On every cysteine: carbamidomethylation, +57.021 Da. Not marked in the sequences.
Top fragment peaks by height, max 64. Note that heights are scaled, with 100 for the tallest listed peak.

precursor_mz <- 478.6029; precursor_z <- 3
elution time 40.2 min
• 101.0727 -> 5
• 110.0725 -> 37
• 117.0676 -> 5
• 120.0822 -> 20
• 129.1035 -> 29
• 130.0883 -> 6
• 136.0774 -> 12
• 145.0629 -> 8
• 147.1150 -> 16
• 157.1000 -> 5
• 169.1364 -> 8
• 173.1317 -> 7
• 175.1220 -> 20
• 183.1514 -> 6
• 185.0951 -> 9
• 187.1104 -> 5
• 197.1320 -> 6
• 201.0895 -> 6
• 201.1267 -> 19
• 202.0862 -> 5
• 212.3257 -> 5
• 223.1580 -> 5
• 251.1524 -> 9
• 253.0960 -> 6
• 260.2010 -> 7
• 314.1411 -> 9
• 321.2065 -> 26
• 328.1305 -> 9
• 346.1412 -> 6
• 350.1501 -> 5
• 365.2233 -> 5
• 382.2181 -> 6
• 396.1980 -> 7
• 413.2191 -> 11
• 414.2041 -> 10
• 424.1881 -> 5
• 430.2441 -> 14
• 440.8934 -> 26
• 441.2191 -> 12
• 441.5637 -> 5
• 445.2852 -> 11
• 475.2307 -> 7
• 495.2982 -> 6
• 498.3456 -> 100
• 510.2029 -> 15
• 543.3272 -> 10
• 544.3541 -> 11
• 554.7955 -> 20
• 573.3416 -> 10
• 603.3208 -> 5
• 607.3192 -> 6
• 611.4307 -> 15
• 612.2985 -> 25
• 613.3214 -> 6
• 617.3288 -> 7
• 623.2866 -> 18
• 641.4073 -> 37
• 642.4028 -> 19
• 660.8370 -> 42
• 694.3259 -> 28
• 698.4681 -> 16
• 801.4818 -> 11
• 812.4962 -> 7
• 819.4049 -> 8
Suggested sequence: DHQEIAVPVANLK, 0.99
Modifications: none; Molecular formula: C63H104N18O20; Monoisotopic mass: 1432.7674 Da; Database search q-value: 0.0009; Species: Homo sapiens; Residues whose order the peaks leave open: D1-H2, Q3-E4, A10-N11
Interpreted peaks:
147.1150 y1
260.2010 y2
445.2852 y4
544.3541 y5
641.4073 y6
321.2065 y6 2+
253.0960 b2
510.2029 b4
623.2866 b5
694.3259 b6
129.1035 y1-H2O
130.0883 y1-NH3
495.2982 int PVANL
101.0727 Q immonium
110.0725 H immonium

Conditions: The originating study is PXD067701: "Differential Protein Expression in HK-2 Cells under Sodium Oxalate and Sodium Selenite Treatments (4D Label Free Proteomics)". Biological source: Homo sapiens. Experimental condition: strain: HK-2; material: cells. Digest: trypsin. MS/MS on Q Exactive, fragmentation by HCD.